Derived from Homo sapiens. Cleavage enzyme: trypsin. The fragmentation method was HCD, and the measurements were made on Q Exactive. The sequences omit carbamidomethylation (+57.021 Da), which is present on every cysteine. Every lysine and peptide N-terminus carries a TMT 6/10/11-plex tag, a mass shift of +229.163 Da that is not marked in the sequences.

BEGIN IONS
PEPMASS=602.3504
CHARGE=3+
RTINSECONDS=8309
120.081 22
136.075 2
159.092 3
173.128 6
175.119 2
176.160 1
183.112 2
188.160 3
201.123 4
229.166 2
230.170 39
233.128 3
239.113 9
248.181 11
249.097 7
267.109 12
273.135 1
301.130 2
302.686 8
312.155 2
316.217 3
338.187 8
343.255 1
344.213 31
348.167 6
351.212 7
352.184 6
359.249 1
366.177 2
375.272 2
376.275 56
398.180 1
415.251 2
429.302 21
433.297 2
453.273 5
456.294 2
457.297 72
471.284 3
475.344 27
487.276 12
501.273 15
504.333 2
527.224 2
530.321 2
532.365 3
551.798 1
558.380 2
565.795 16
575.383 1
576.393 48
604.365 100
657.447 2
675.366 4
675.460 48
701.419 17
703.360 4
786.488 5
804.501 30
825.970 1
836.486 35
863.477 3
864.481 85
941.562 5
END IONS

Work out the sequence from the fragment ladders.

The precursor, m/z 602.3504 with charge state 3+, has neutral mass 1804.029 Da.

y series from the C-terminal end, starting value H2O + H+ (19.018):
y1 376.275: +357.257 = K(+229.16)
y2 475.344: +99.069 = V
y3 576.393: +101.049 = T
y4 675.460: +99.067 = V
y5 804.501: +129.041 = E
y6 941.562: +137.061 = H
MH+ exceeds the last y ion by 863.47, corresponding to residues left unassigned

Stepping through the b ions from the N-terminus, beginning from a proton (1.007):
b1 344.213: +343.206 = N with the terminal +229.16
b2 457.297: +113.084 = L/I
b3 604.365: +147.068 = F
b4 701.419: +97.054 = P
b5 864.481: +163.062 = Y

Matched to NIFPYHEVTVK, 1804.029 Da calc. The mass differences alone cannot distinguish L from I.

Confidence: almost certain
Peak assignments: imm. F = 120.081, imm. Y = 136.075, VT-CO internal = 173.128, VT-H2O internal = 183.112, VT internal = 201.123, tag ion = 230.170, HE-CO internal = 239.113, HE-H2O internal = 249.097, HE internal = 267.109, YH-CO internal = 273.135, YH internal = 301.130, a1 = 316.217, b1 = 344.213, HEV-H2O internal = 348.167, y1-NH3 = 359.249, HEV internal = 366.177, y1 = 376.275, PYH internal = 398.180, a2 = 429.302, b2 = 457.297, y6++ = 471.284, y2 = 475.344, b6++ = 501.273, PYHE internal = 527.224, y3-H2O = 558.380, b7++ = 565.795, y3 = 576.393, b3 = 604.365, y4-H2O = 657.447, y4 = 675.460, b4 = 701.419, y5-H2O = 786.488, y5 = 804.501, a5 = 836.486, b5 = 864.481, y6 = 941.562